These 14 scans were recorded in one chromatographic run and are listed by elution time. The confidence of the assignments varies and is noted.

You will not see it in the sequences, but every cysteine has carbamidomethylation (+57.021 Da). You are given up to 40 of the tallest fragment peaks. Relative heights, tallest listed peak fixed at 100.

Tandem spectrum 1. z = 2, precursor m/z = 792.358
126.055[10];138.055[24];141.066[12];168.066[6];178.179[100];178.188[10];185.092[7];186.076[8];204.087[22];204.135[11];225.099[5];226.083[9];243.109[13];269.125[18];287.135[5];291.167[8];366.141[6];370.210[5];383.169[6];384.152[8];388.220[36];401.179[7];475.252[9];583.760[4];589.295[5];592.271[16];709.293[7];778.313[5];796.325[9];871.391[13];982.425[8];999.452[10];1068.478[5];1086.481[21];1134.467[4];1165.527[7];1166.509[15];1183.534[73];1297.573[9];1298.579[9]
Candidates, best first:
- GTQNPSQD[Dehydrated]QGNSPSGK (85%)
- something unlisted (15%)
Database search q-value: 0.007
Fragment ions: 141.066 b2-18, 185.092 int. PS, 204.135 y2, 226.083 int. QD[Dehydrated], 243.109 int. QN, 269.125 b3-18, 287.135 b3, 291.167 y3, 370.210 y4-18, 383.169 b4-18, 384.152 b4-17, 388.220 y4, 401.179 b4, 475.252 y5, 583.760 y12-17^2+, 589.295 y6, 592.271 y12^2+, 871.391 y9, 982.425 y10-17, 999.452 y10, 1068.478 y11-18, 1086.481 y11, 1165.527 y12-18, 1166.509 y12-17, 1183.534 y12, 1297.573 y13, 1298.579 y13 isotope

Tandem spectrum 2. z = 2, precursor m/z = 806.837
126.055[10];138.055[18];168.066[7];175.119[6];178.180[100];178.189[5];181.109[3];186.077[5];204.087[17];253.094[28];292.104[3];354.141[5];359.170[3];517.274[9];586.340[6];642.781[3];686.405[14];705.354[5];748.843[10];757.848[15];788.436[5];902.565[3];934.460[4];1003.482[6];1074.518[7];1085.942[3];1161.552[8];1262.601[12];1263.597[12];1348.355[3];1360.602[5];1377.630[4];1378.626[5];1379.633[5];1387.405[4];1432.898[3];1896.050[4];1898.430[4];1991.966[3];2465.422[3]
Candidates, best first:
- HDTSAS[Phospho]TQSTPASSR (90%)
- HDTS[Phospho]ASTQSTPASSR (5%)
Localization is not certain.
Fragment ions for the first candidate: 175.119 y1, 253.094 b2, 354.141 b3, 517.274 y5, 705.354 y7, 757.848 prec-98^2+, 934.460 y9, 1003.482 y10-98, 1074.518 y11-98, 1161.552 y12-98, 1262.601 y13-98, 1263.597 y13-98 isotope, 1377.630 y14-98, 1378.626 y14-98 isotope, 1379.633 y14-98 2nd isotope

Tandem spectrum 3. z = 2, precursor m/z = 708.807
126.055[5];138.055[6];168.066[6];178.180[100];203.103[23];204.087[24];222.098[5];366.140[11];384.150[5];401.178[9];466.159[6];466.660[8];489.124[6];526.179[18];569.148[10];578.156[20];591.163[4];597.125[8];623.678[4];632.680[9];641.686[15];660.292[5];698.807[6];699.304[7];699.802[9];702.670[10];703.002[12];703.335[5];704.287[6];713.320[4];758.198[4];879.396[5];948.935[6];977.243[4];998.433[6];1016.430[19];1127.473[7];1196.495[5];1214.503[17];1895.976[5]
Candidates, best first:
- GTQNPSQDQGNSPS (85%)
- something unlisted (15%)
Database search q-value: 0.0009
Fragment ions: 203.103 y2, 384.150 b4-17, 401.178 b4, 699.802 prec-18^2+, 704.287 y7, 713.320 b7, 1016.430 y10, 1127.473 b11, 1196.495 b12-18, 1214.503 b12

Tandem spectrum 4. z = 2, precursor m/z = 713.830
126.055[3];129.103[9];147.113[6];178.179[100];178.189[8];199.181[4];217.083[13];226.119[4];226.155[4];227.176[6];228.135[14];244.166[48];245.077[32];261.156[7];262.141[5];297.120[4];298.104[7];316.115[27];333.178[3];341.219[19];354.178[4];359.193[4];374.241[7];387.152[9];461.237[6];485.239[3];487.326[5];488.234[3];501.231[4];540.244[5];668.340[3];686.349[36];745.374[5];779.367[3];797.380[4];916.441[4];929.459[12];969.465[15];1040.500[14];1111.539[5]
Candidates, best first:
- DEAAAATE[Dehydrated]PGAGAADK (85%)
- something unlisted (15%)
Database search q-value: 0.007
Fragment ions: 129.103 y1-18, 147.113 y1, 217.083 a2, 226.119 int. PGA, 245.077 b2, 262.141 y2, 298.104 b3-18, 316.115 b3, 333.178 y3, 354.178 int. PGAGA, 387.152 b4, 461.237 y5, 485.239 y11^2+, 668.340 y8-18, 686.349 y8, 779.367 y9-18, 797.380 y9, 969.465 y11, 1040.500 y12, 1111.539 y13

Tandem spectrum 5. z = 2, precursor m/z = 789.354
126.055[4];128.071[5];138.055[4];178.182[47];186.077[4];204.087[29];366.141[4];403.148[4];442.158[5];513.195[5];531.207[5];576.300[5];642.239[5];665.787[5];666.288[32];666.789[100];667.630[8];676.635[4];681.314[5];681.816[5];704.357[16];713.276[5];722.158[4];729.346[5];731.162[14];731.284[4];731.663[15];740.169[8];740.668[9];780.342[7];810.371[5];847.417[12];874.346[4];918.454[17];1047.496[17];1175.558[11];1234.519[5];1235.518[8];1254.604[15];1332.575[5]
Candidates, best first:
- ESGEGAEAE[Methyl]GATAEGAK (40%)
- something unlisted (60%)
Fragment ions: 403.148 b4, 442.158 b5-18, 513.195 b6-18, 531.207 b6, 576.300 y6, 642.239 b7-18, 681.314 y15^2+, 681.816 y15^2+ isotope, 704.357 y8, 713.276 b8-18, 731.284 b8, 780.342 prec-18^2+, 847.417 y9, 874.346 b9, 918.454 y10, 1047.496 y11, 1175.558 y13

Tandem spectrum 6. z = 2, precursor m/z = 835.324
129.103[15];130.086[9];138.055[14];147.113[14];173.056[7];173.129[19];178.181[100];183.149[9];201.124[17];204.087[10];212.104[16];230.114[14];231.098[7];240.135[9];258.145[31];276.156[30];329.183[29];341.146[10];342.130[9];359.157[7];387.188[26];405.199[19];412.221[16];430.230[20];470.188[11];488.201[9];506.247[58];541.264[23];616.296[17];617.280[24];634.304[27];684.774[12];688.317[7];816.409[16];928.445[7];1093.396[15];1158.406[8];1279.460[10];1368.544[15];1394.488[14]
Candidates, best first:
- DGEPIENEEEDDEK + a sodium ion in place of a proton (+21.982 Da) (site open) (40%)
- something unlisted (60%)
Fragment ions: 129.103 y1-18, 130.086 y1-17, 147.113 y1, 173.056 b2, 258.145 y2-18, 276.156 y2, 488.201 y4-18, 684.774 y11^2+, 1158.406 y9, 1279.460 b11, 1368.544 y11, 1394.488 b12

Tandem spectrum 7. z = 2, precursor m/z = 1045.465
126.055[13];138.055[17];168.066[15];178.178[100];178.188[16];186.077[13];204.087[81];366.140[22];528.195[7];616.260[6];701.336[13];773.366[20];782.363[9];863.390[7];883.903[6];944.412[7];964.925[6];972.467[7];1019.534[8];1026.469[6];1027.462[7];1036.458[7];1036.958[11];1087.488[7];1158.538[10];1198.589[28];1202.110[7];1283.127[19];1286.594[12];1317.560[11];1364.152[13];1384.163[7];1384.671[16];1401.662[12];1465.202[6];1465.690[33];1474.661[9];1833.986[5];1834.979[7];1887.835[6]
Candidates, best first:
- AGEASAESTGAADGAAPE[Methyl]EGEAK (15%)
- AGEASAESTGAADGAAPEE[Methyl]GEAK (15%)
- AGEASAESTGAADGAAPEEGE[Methyl]AK (15%)
- something unlisted (55%)
Localization is not certain.
Fragment ions for the first candidate: 616.260 b7, 773.366 y7, 972.467 y10, 1036.458 prec-18^2+, 1036.958 prec-17^2+, 1087.488 y11, 1158.538 y12, 1286.594 y14, 1317.560 b16, 1474.661 y16

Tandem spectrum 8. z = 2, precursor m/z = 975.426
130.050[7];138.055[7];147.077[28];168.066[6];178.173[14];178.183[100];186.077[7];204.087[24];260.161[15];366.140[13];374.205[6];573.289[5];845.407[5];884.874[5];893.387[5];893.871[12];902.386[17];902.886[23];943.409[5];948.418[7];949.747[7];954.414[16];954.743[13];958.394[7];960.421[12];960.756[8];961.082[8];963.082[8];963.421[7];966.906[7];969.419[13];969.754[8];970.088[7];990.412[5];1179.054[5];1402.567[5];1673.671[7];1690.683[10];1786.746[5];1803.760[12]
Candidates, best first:
- ALASETNGTDSN[Ammonia-loss]GSNSSNIQ (20%)
- ALASETNGTDSNGSN[Ammonia-loss]SSNIQ (20%)
- something unlisted (60%)
Localization is not certain.
Fragment ions for the first candidate: 130.050 y1-17, 147.077 y1, 260.161 y2, 374.205 y3, 573.289 b6, 845.407 b9, 943.409 b10-17, 960.421 b10, 966.906 prec-17^2+, 990.412 y10, 1402.567 b15, 1673.671 b18-17, 1690.683 b18, 1786.746 b19-17, 1803.760 b19

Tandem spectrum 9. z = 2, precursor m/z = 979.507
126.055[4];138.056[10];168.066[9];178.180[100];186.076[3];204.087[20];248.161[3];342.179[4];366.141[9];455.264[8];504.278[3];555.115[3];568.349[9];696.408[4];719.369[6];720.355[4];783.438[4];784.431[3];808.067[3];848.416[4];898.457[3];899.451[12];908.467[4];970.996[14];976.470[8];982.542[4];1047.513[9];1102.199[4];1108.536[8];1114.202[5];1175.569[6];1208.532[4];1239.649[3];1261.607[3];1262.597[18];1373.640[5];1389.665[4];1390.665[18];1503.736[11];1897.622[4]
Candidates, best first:
- AAAQLLQSQAQQ[Deamidated]SGAQQTK (90%)
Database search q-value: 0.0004
Fragment ions: 248.161 y2, 342.179 b4, 455.264 b5, 504.278 y4, 568.349 b6, 696.408 b7, 719.369 y7, 783.438 b8, 848.416 y8, 899.451 y17-18^2+, 908.467 y17^2+, 970.996 prec-17^2+, 976.470 y9, 982.542 b10, 1047.513 y10, 1175.569 y11, 1239.649 b12, 1262.597 y12, 1373.640 y13-17, 1390.665 y13, 1503.736 y14

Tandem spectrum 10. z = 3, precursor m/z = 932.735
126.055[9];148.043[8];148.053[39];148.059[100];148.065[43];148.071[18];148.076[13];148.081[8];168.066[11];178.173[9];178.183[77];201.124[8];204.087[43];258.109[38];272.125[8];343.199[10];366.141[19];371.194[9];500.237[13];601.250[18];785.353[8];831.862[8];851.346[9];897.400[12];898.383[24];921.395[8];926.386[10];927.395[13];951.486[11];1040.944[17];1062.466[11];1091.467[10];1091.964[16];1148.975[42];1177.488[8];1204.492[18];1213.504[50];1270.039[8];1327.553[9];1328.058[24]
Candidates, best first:
- AADLEDTTEEETAKDN[Deamidated]GEVEDQEEK (85%)
- something unlisted (15%)
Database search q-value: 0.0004
Fragment ions: 258.109 b3, 343.199 a4, 371.194 b4, 500.237 b5, 1040.944 y18^2+, 1062.466 y9, 1091.467 y19^2+, 1091.964 y19^2+ isotope, 1148.975 y20^2+, 1177.488 y10, 1204.492 b11, 1213.504 y21^2+, 1270.039 y22^2+, 1327.553 y23^2+, 1328.058 y23^2+ isotope

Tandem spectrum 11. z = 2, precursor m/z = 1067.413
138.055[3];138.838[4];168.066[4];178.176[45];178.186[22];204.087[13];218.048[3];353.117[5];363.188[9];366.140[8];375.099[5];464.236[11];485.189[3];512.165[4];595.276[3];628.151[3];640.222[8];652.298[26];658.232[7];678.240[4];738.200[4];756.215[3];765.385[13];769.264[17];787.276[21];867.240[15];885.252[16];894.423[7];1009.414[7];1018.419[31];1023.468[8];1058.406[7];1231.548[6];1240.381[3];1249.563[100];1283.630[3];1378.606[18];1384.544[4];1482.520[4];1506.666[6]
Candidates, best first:
- ESES[Phospho]DQEPEEEIGMTSEK (50%)
- ES[Phospho]ESDQEPEEEIGMTSEK (45%)
Localization is not certain.
Fragment ions for the first candidate: 363.188 y3, 464.236 y4, 485.189 int. EPEE, 595.276 y5, 628.151 b5, 652.298 y6, 658.232 b6-98, 738.200 b6-18, 756.215 b6, 765.385 y7, 787.276 b7-98, 867.240 b7-18, 885.252 b7, 894.423 y8, 1018.419 prec-98^2+, 1023.468 y9, 1058.406 prec-18^2+, 1231.548 y11-18, 1240.381 b10, 1249.563 y11, 1378.606 y12, 1384.544 b12-98, 1482.520 b12, 1506.666 y13

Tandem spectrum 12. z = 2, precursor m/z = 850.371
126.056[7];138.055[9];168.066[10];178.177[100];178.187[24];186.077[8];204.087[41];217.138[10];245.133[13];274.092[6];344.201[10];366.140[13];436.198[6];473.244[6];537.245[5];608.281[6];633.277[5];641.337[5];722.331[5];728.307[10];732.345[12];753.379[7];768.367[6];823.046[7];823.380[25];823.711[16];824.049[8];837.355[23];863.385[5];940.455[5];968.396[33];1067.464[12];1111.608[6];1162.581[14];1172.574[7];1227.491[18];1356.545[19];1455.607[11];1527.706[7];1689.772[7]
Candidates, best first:
- MIVECVMN[Deamidated]NATCTR (90%)
- MIVECVMNN[Deamidated]ATCTR (5%)
Localization is not certain.
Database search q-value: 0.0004
Fragment ions for the first candidate: 217.138 a2, 245.133 b2, 344.201 b3, 436.198 y3, 473.244 b4, 537.245 y4, 608.281 y5, 633.277 b5, 722.331 y6, 728.307 y12^2+, 732.345 b6, 837.355 y7, 863.385 b7, 968.396 y8, 1067.464 y9, 1227.491 y10, 1356.545 y11, 1455.607 y12

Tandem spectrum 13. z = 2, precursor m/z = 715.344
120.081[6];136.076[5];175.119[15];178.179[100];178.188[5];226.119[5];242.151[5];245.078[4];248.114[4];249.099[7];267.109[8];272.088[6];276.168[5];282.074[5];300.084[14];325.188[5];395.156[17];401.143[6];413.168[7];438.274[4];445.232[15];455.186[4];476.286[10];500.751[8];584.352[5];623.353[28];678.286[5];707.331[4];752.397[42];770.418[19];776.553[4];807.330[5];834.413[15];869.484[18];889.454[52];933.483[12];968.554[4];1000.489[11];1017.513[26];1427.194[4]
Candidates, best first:
- DN[Ammonia-loss]SIQHEFSLTR (70%)
- something unlisted (30%)
Fragment ions: 120.081 immonium F, 175.119 y1, 242.151 int. IQ, 249.099 int. HE-18, 267.109 int. HE, 272.088 a3, 276.168 y2, 282.074 b3-18, 300.084 b3, 395.156 b4-18, 413.168 b4, 445.232 y7^2+, 476.286 y4, 500.751 y8-17^2+, 623.353 y5, 678.286 b6, 752.397 y6, 807.330 b7, 889.454 y7, 1000.489 y8-17, 1017.513 y8

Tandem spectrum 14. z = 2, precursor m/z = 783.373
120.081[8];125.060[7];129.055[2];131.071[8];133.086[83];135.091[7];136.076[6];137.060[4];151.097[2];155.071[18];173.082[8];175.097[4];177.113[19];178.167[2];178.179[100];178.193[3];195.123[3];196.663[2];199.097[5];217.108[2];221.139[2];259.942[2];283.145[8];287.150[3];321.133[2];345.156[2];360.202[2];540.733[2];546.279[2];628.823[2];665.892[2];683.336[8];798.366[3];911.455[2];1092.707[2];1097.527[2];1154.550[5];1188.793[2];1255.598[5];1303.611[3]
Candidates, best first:
- FYTGWLDHWGQR (90%)
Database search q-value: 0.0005
Fragment ions: 120.081 immonium F, 136.076 immonium Y, 283.145 a2, 360.202 y3, 546.279 y4, 683.336 y5, 798.366 y6, 911.455 y7, 1097.527 y8, 1154.550 y9, 1255.598 y10

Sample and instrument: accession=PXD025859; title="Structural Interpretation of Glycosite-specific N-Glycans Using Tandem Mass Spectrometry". Experimental condition: organism: Mus musculus; material: brain; treatment: fucosidase. The enzyme used for digestion was trypsin. The instrument in this experiment was Orbitrap Fusion Lumos; ions were fragmented by HCD.